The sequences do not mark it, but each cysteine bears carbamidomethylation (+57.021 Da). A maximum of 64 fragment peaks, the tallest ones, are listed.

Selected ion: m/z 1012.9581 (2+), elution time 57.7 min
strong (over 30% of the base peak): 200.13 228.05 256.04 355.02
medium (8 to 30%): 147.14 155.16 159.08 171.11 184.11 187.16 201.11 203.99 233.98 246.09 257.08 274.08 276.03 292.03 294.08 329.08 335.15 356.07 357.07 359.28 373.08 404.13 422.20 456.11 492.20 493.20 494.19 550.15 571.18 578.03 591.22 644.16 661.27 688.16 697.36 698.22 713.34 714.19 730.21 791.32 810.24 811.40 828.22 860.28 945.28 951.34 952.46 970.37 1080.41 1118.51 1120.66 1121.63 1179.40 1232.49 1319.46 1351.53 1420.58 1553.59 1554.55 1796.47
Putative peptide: WSVVSN[+0.9840]GDVECTVVDETK
Match confidence: fairly confident
Chemical formula: C85H133N21O34S
Explained intensity: 34%
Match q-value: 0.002
Assignments:
* 355.02 = b3-H2O
* 256.04 = b2-H2O
* 1553.59 = y14
* 274.08 = b2
* 591.22 = y5
* 492.20 = y4
* 1080.41 = y9
* 791.32 = y7
* 1554.55 = y14 M+1
* 951.34 = y8
* 147.14 = y1
* 1179.40 = y10
* 373.08 = b3
* 1351.53 = y12
* 714.19 = b7-NH3
* 246.09 = a2
* 828.22 = b8-H2O
* 713.34 = b7-H2O
* 356.07 = b3-H2O M+1
* 945.28 = b9

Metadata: Protease used: trypsin. Frag. method: HCD. Expect fragment mass errors of up to 0.5 m/z.